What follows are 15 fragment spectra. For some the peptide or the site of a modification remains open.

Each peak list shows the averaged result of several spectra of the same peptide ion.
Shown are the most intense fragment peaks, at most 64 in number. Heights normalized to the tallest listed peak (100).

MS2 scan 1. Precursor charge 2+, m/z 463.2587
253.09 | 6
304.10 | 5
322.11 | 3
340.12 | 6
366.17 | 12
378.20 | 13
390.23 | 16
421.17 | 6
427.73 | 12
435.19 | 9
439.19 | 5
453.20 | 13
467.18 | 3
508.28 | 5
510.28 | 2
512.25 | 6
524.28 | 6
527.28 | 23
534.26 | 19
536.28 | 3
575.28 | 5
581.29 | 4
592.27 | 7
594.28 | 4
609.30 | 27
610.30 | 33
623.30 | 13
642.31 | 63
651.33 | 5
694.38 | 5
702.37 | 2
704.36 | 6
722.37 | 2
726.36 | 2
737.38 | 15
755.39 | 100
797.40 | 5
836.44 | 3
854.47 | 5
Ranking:
- AVLDHSVGK: 99%
Chemical formula: C40H68N12O13
Matched intensity: 69%
Cleavages seen: 7 of 8
Peak annotations: internal DH 253.09, internal DHS-H2O 322.11, internal DHS 340.12, internal LDH 366.17, y7++ 378.20, y4 390.23, y8++ 427.73, internal DHSV 439.19, internal LDHS 453.20, a5 508.28, y5 527.28, b5 536.28, b6 623.30, y6 642.31, a7 694.38, b7-H2O 704.36, b7 722.37, y7-H2O 737.38, y7 755.39, y8-H2O 836.44, y8 854.47

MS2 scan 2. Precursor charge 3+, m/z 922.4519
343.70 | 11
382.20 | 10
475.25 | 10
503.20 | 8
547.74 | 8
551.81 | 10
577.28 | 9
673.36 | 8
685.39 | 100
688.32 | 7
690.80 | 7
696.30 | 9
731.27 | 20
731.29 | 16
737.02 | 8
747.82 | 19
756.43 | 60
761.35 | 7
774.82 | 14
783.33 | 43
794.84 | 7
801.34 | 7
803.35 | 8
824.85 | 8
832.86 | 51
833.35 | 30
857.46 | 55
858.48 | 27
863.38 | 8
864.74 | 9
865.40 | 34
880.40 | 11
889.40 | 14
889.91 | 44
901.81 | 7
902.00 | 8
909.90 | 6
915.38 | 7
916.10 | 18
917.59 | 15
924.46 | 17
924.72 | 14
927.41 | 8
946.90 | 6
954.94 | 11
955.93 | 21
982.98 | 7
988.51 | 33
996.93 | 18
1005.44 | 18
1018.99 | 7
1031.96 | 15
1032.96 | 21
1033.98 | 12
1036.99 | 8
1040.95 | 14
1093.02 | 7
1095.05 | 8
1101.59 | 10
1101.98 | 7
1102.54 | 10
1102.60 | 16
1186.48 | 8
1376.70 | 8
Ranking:
- DSGDKDLASNQTFDAVIMTAPLSNVR: 90%
Chemical formula: C116H189N33O43S
Matched intensity: 52%
Cleavages seen: 9 of 25
Peak annotations: y4 475.25, b5 503.20, y6 685.39, b14++ 747.82, y7 756.43, b15-NH3++ 774.82, b15++ 783.33, b16++ 832.86, b16++ isotope 833.35, y8 857.46, y8 isotope 858.48, b17-H2O++ 880.40, b18++ 954.94, y9 988.51, b19-NH3++ 996.93, b19++ 1005.44, b20-H2O++ 1031.96, b20++ 1040.95, y10 1101.59

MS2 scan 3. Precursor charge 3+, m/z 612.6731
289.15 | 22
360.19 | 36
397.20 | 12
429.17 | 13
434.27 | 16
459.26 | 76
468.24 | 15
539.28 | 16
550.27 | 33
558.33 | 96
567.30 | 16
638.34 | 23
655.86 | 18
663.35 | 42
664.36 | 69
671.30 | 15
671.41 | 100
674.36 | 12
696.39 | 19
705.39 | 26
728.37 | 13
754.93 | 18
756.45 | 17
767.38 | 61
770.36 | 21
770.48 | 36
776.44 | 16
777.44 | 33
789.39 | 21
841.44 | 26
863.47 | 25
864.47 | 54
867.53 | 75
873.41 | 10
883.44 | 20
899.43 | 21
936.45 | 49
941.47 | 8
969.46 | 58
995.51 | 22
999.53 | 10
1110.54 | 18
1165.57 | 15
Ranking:
- APGLEAVEMAPVLVVAGGR: 99%
Chemical formula: C81H138N22O24S
Matched intensity: 53%
Cleavages seen: 11 of 18
Peak annotations: y3 289.15, y4 360.19, internal PGLE 397.20, internal EMAP 429.17, y9++ 434.27, y5 459.26, b5 468.24, b6 539.28, y6 558.33, internal PGLEAV 567.30, b7 638.34, y7 671.41, b8 767.38, y8 770.48, y9 867.53, a10 941.47, b10 969.46, b12 1165.57

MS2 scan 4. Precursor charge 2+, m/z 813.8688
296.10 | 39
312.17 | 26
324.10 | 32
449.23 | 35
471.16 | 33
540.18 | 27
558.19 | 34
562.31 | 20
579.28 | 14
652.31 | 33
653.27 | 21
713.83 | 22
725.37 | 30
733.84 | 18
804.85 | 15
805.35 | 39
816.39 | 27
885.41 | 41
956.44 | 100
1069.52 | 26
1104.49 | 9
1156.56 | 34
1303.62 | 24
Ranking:
- C[Carbamidomethyl]YFSIAC[Carbamidomethyl]YLHHR: 99%
Chemical formula: C73H103N21O18S2
Matched intensity: 90%
Cleavages seen: 10 of 11
Peak annotations: a2 296.10, y2 312.17, b2 324.10, y3 449.23, b3 471.16, b4-H2O 540.18, b4 558.19, y4 562.31, y10++ 652.31, b5-H2O 653.27, y5 725.37, y11++ 733.84, prec-H2O++ 804.85, prec-NH3++ 805.35, y6 885.41, y7 956.44, y8 1069.52, y9 1156.56, y10 1303.62

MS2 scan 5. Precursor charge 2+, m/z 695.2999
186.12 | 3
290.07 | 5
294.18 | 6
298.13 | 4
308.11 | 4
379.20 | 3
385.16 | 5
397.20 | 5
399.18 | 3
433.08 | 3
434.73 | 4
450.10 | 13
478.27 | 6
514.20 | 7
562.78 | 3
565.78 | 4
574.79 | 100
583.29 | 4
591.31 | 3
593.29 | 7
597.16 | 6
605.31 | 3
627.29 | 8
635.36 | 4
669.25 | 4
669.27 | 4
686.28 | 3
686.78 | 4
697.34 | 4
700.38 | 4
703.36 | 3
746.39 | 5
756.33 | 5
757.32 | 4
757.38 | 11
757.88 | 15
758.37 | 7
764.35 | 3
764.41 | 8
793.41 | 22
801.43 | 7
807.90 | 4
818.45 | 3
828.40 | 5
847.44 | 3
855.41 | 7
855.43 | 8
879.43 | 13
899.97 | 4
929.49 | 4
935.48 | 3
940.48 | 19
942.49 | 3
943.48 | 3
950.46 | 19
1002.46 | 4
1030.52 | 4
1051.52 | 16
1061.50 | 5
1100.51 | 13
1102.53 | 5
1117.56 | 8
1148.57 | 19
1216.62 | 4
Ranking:
- C[Carbamidomethyl]EC[Carbamidomethyl]FVTDVFGR: 99%
Chemical formula: C59H88N16O19S2
Matched intensity: 21%
Cleavages seen: 6 of 10
Peak annotations: b2 290.07, y3 379.20, y7++ 397.20, b3 450.10, y4 478.27, y5 593.29, b4 597.16, prec-H2O++ 686.28, prec-NH3++ 686.78, y7 793.41, y8 940.48, y9 1100.51

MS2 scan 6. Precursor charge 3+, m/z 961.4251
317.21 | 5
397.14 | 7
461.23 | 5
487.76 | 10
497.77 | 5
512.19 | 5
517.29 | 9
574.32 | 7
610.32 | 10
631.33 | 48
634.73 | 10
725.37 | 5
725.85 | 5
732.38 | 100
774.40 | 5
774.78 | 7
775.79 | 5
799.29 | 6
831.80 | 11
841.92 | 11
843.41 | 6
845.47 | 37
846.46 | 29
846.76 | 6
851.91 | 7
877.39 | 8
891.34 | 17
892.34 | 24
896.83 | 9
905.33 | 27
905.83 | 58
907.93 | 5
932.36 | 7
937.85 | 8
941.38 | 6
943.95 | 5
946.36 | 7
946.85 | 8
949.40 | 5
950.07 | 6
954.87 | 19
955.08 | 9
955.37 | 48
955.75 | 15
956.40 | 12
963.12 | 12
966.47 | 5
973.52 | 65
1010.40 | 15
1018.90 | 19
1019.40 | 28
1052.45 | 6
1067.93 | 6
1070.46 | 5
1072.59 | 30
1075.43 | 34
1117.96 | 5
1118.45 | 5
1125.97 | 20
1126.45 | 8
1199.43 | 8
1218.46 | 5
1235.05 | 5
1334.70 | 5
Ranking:
- DPSDPTHSC[Carbamidomethyl]AMSFDN[Deamidated]FVQITGGAEAVK: 98%
Chemical formula: C122H184N32O45S2
Matched intensity: 62%
Cleavages seen: 14 of 26
Peak annotations: y3 317.21, b5 512.19, y5 517.29, y6 574.32, y12++ 610.32, y7 631.33, b12-H2O++ 634.73, y14++ 725.37, y8 732.38, b14++ 774.78, y9 845.47, y9 isotope 846.46, b16-H2O++ 896.83, b16++ 905.83, y17++ 907.93, b17-H2O++ 946.36, b17-NH3++ 946.85, b17++ 955.37, prec-NH3+++ 955.75, y10 973.52, b18-H2O++ 1010.40, b18++ 1019.40, y11 1072.59, b20-NH3++ 1117.96, b20-NH3++ isotope 1118.45, b20++ 1126.45, b11 1199.43, y13 1334.70

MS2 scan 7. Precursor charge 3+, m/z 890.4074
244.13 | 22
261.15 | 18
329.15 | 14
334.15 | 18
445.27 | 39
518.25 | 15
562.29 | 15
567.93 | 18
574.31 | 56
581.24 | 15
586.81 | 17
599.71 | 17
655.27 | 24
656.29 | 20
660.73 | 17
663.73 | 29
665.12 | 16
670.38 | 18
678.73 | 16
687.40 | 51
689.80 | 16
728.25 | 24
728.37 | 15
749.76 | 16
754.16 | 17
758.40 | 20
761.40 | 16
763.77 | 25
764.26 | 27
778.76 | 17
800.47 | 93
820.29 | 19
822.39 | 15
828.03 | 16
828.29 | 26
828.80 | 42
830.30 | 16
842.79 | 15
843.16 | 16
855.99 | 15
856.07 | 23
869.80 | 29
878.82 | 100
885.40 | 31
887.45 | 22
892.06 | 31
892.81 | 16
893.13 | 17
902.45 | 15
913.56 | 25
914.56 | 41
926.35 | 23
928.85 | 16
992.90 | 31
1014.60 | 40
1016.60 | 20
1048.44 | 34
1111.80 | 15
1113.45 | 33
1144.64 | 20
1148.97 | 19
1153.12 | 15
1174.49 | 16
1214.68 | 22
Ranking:
- AVC[Carbamidomethyl]C[Carbamidomethyl]MHM[Oxidation]GSFEEAETLLLEALNK: 55%
- AVC[Carbamidomethyl]C[Carbamidomethyl]M[Oxidation]HMGSFEEAETLLLEALNK: 35%
Peak annotations, taking the likeliest candidate: y2-NH3 244.13, y2 261.15, y4 445.27, y5 574.31, b11++ 663.73, y6-NH3 670.38, y6 687.40, b12++ 728.25, y13-NH3++ 728.37, b13++ 763.77, b13++ isotope 764.26, y7 800.47, b14++ 828.29, b14++ isotope 828.80, b15-H2O++ 869.80, b15++ 878.82, y8 913.56, b16-H2O++ 926.35, y9 1014.60, b18++ 1048.44, y11 1214.68

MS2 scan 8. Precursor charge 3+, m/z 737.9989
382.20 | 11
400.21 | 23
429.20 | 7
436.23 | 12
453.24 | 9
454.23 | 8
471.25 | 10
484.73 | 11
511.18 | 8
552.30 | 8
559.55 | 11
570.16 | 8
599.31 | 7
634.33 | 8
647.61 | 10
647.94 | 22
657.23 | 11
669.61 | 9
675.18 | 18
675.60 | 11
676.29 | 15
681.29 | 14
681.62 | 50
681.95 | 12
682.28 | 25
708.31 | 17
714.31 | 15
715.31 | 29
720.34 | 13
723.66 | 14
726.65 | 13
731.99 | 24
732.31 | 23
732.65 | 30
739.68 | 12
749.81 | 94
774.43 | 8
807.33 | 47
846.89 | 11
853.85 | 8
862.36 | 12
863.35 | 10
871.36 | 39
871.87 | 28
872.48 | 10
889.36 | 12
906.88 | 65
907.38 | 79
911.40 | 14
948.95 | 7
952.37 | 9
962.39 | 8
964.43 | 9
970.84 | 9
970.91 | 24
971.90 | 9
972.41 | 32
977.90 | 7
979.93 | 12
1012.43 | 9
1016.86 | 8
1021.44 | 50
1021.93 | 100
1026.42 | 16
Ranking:
- AVTQAQDPSC[Carbamidomethyl]KDEDDYTLR: 99%
Chemical formula: C90H142N26O37S
Matched intensity: 63%
Cleavages seen: 9 of 18
Peak annotations: b4-H2O 382.20, b4 400.21, internal TQAQ 429.20, b5-H2O 453.24, b5-NH3 454.23, b5 471.25, y4 552.30, b6 599.31, y16+++ 647.61, y16+++ isotope 647.94, y17+++ 681.29, b7 714.31, prec-H2O+++ 731.99, prec-NH3+++ 732.31, prec-NH3+++ isotope 732.65, y12++ 749.81, y13++ 807.33, y14-H2O++ 862.36, y14++ 871.36, y14++ isotope 871.87, y15++ 906.88, y15++ isotope 907.38, y7 911.40, y16-NH3++ 962.39, y16++ 970.91, y17-H2O++ 1012.43, y17++ 1021.44, y17++ isotope 1021.93, y8 1026.42

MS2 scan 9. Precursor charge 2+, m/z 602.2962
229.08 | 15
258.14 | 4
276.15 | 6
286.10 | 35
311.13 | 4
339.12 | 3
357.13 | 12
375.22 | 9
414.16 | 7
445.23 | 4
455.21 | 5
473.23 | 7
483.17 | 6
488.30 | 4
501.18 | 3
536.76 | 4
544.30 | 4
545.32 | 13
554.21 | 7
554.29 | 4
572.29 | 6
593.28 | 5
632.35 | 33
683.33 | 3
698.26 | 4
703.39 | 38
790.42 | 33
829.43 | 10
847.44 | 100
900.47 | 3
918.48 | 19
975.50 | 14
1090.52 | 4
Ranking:
- [Acetyl]-ADGAGSASGLVEK: 99%
Chemical formula: C49H82N14O21
Matched intensity: 92%
Cleavages seen: 11 of 12
Peak annotations: b2 229.08, y2-H2O 258.14, y2 276.15, b3 286.10, b4-H2O 339.12, b4 357.13, y3 375.22, b5 414.16, b6-H2O 483.17, y4 488.30, b6 501.18, y12-H2O++ 536.76, y5 545.32, b7-H2O 554.21, prec-H2O++ 593.28, y6 632.35, b9-H2O 698.26, y7 703.39, y8 790.42, y9-H2O 829.43, y9 847.44, y10-H2O 900.47, y10 918.48, y11 975.50, y12 1090.52

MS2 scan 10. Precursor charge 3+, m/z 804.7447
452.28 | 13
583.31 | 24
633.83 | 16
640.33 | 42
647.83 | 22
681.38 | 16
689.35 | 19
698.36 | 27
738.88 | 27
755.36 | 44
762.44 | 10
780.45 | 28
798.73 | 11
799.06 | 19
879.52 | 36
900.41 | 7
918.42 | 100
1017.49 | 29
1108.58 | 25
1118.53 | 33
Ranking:
- APIGIGATVVNN[Deamidated]WTVYDGPGPNAK: 50%
- APIGIGATVVN[Deamidated]NWTVYDGPGPNAK: 35%
Peak annotations, taking the likeliest candidate: b5 452.28, y6 583.31, y7 640.33, b8 681.38, y8 755.36, b9-H2O 762.44, b9 780.45, prec-H2O+++ 798.73, prec-NH3+++ 799.06, b10 879.52, y9-H2O 900.41, y9 918.42, y10 1017.49, b12 1108.58, y11 1118.53

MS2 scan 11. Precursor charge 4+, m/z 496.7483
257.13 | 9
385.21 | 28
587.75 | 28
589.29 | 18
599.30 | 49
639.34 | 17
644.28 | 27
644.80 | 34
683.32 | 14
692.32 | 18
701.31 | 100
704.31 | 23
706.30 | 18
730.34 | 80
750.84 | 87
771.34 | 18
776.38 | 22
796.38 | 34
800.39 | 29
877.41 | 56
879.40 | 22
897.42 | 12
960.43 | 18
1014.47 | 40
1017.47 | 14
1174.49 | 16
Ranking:
- AVVN[Deamidated]VVNIC[Carbamidomethyl]HFMGVMHR: 99%
Chemical formula: C86H138N26O22S3
Matched intensity: 65%
Cleavages seen: 9 of 16
Protein's organism: Zea mays
Peak annotations: b4 385.21, y9++ 587.75, y5 599.30, y10++ 644.28, y11++ 701.31, y6 730.34, y12++ 750.84, y13++ 800.39, y7 877.41, y8 1014.47, y9 1174.49

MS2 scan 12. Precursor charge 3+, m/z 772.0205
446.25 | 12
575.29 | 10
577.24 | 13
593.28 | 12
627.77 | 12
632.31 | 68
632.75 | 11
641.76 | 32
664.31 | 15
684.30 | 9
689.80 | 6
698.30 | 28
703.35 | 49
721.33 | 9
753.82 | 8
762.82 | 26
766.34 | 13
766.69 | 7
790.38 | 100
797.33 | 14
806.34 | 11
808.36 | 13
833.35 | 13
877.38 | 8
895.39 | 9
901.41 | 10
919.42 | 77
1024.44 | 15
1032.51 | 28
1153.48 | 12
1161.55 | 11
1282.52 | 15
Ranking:
- AHTPWAGSSEEELESAGEGLEK: 99%
Chemical formula: C98H148N26O39
Matched intensity: 88%
Cleavages seen: 14 of 21
Peak annotations: y4 446.25, y5 575.29, b11++ 577.24, b5 593.28, y6 632.31, b12-H2O++ 632.75, b12++ 641.76, b6 664.31, b13++ 698.30, y7 703.35, b7 721.33, b14++ 762.82, y8 790.38, b15++ 806.34, b8 808.36, b9-H2O 877.38, b9 895.39, y9-H2O 901.41, y9 919.42, b10 1024.44, y10 1032.51, b11 1153.48, y11 1161.55, b12 1282.52

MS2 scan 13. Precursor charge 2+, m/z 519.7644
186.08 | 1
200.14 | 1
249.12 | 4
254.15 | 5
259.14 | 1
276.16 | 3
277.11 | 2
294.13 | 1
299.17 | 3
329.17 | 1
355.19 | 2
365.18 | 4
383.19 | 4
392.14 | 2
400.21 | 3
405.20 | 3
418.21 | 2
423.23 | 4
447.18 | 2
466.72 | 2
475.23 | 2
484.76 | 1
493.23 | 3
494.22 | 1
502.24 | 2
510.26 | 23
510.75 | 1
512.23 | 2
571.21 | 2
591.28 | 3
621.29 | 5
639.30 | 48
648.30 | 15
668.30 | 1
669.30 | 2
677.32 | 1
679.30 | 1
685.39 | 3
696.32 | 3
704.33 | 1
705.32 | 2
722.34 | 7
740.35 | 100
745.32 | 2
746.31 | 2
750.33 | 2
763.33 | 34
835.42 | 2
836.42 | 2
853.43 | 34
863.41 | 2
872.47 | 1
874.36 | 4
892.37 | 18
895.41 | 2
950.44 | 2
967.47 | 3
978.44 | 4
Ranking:
- ANITESFTR: 99%
Chemical formula: C44H71N13O16
Matched intensity: 66%
Cleavages seen: 7 of 8
Peak annotations: b2 186.08, internal FT 249.12, y2-NH3 259.14, y2 276.16, b3 299.17, internal NIT 329.17, b4-NH3 383.19, b4 400.21, y7-H2O++ 418.21, y3 423.23, y8-H2O++ 475.23, y4-NH3 493.23, y4 510.26, prec-H2O++ 510.75, b5-NH3 512.23, y5-H2O 621.29, y5 639.30, y6-H2O 722.34, y6 740.35, y7-H2O 835.42, y7 853.43, y8-NH3 950.44, y8 967.47

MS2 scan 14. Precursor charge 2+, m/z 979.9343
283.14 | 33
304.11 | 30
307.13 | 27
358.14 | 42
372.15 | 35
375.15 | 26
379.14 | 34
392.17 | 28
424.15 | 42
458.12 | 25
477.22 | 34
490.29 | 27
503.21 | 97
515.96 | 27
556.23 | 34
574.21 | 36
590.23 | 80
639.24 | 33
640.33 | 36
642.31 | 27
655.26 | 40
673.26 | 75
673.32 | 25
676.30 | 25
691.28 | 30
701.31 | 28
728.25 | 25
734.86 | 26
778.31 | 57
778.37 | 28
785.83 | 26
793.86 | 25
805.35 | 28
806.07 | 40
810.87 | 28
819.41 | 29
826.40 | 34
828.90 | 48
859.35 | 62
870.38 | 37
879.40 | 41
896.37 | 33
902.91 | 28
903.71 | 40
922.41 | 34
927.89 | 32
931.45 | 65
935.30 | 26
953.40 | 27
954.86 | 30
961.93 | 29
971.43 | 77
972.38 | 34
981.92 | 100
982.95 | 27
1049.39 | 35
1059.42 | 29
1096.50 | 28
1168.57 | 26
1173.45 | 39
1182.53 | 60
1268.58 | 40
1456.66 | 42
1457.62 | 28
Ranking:
- DSTAQSTSSYGSFTTYQK: 99%
Chemical formula: C83H123N21O34
Matched intensity: 31%
Cleavages seen: 9 of 17
Peak annotations: b3 304.11, b4 375.15, b5 503.21, b6 590.23, y5 640.33, b7-H2O 673.26, y12-H2O++ 676.30, b7 691.28, b8 778.31, y16-NH3++ 870.38, y17++ 922.41, y8 931.45, prec-NH3++ 971.43, y11 1268.58, y13 1456.66

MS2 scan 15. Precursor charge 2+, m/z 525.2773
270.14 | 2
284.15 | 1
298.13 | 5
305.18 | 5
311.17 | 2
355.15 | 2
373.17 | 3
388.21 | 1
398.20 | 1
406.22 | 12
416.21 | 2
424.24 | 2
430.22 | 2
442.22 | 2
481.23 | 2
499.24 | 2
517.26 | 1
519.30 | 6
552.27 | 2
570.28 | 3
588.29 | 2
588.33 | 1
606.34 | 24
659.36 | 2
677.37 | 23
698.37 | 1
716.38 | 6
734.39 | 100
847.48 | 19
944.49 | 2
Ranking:
- DSLGASITSAK: 99%
Chemical formula: C43H76N12O18
Matched intensity: 88%
Cleavages seen: 7 of 10
Peak annotations: b3-H2O 298.13, y3 305.18, b4-H2O 355.15, b4 373.17, y4-H2O 388.21, y4 406.22, y9++ 424.24, y5 519.30, y6-H2O 588.33, y6 606.34, y7-H2O 659.36, y7 677.37, y8-H2O 716.38, y8 734.39, y9 847.48

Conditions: The sample originates from Zea mays. Tandem mass spectra were obtained by CID.